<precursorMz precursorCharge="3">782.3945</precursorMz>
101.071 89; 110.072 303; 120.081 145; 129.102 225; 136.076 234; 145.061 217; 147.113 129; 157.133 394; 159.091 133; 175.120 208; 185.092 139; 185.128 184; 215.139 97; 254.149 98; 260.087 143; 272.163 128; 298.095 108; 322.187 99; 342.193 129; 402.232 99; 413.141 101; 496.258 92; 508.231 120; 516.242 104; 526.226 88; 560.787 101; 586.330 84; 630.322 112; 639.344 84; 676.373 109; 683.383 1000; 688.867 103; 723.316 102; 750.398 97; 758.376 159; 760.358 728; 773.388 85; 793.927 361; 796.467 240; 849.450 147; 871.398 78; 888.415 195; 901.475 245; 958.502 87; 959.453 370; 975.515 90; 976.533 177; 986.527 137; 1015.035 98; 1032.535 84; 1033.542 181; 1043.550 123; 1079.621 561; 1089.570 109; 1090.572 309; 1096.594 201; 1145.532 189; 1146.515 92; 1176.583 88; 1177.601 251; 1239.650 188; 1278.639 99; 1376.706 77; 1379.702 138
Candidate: SGDGGGLSQPLHC[Carbamidomethyl]PSVLPSVQPR (secure)
Mods: carbamidomethylation on C13
Monoisotopic mass: 2344.1594 Da
Precursor error: +1.0 ppm
Explained intensity: 41%
Cleavages seen: 13 of 22
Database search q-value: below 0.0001
Protein: Amine oxidase [copper-containing] 3 (Aoc3, O70423)
Protein positions: 29-51
Matched peaks:
101.071 89 Imm-Q; 110.072 303 Imm-H; 120.081 145 ?; 129.102 225 ?; 136.076 234 ?; 145.061 217 b2; 147.113 129 ?; 157.133 394 ?; 159.091 133 ?; 175.120 208 y1; 185.092 139 ?; 185.128 184 ?; 215.139 97 ?; 254.149 98 ?; 260.087 143 b3; 272.163 128 ?; 298.095 108 ?; 322.187 99 ?; 342.193 129 y6²⁺; 402.232 99 ?; 413.141 101 b6-H2O; 496.258 92 ?; 508.231 120 internal PLHC[Carbamidomethyl]; 516.242 104 ?; 526.226 88 b7-H2O; 560.787 101 ?; 586.330 84 y5; 630.322 112 ?; 639.344 84 ?; 676.373 109 ?; 683.383 1000 y6; 688.867 103 ?; 723.316 102 ?; 750.398 97 ?; 758.376 159 ?; 760.358 728 ?; 773.388 85 ?; 793.927 361 y14²⁺; 796.467 240 y7; 849.450 147 y15-NH3²⁺; 871.398 78 ?; 888.415 195 ?; 901.475 245 y16²⁺; 958.502 87 ?; 959.453 370 ?; 975.515 90 ?; 976.533 177 ?; 986.527 137 y18²⁺; 1015.035 98 y19²⁺; 1032.535 84 ?; 1033.542 181 ?; 1043.550 123 y20²⁺; 1079.621 561 y10; 1089.570 109 ?; 1090.572 309 ?; 1096.594 201 ?; 1145.532 189 ?; 1146.515 92 ?; 1176.583 88 ?; 1177.601 251 ?; 1239.650 188 y11; 1278.639 99 ?; 1376.706 77 y12; 1379.702 138 ?
Likely interfering peptide: LASFWAQPQDASSR, charge 2, m/z 782.38; its peaks: b2 185.128, b3 272.163, y7 760.358, y8 888.415, y9 959.453, y10 1145.532

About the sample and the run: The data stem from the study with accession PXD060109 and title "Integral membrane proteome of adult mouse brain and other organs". The biological source of the sample is Mus musculus. The digestion used trypsin.